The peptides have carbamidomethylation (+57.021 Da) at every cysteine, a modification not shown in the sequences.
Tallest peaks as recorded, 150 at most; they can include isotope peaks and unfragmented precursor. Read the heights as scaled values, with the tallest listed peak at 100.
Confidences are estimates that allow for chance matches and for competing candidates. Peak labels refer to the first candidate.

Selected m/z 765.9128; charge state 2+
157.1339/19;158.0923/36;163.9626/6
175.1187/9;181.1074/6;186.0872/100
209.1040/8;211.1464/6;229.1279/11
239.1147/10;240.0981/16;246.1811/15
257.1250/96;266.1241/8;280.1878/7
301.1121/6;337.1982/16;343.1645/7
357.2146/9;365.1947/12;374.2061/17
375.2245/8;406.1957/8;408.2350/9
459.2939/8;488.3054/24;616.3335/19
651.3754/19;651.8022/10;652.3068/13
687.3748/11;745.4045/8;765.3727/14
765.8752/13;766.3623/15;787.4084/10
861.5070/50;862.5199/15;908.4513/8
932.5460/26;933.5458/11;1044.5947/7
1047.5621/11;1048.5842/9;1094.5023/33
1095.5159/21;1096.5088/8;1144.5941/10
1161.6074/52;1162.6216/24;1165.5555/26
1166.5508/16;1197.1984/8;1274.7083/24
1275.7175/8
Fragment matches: 246.1811 is y2 +VK, 375.2245 is y3 +E, 488.3054 is y4 +I, 651.3754 is y5 +Y, 861.5070 is y7 +PL, 932.5460 is y8 +A, 1047.5621 is y9 +D, 1161.6074 is y10 +N, 1274.7083 is y11 +I, 186.0872 is b2 +NA, 257.1250 is b3 +A, 357.2146 is y3-H2O, 1144.5941 is y10-NH3, 239.1147 is b3-H2O, 240.0981 is b3-NH3, 652.3068 is b7-H2O, 158.0923 is a2, 229.1279 is a3, 301.1121 is int(NDA), 374.2061 is int(PLY), 406.1957 is int(YIE), 616.3335 is int(PLYIE), 933.5458 is y8 M+1, 1275.7175 is y11 M+1
Peptide call: NAAINDAPLYIEVK, probability 0.99
PTMs: none
Formula: C69H111N17O22
Monoisotopic mass: 1529.8090 Da
Precursor error: +1.4 ppm
Bonds covered: 10 of 13
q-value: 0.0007
Precursor neutral mass: 1529.811 Da
Order taken from the database: N1-A2, P8-L9, V13-K14

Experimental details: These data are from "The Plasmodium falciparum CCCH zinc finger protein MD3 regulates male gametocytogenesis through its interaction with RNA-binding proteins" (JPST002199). Sample conditions: organism: Plasmodium falciparum. Proteolytic enzyme: trypsin. Fragmentation used: HCD.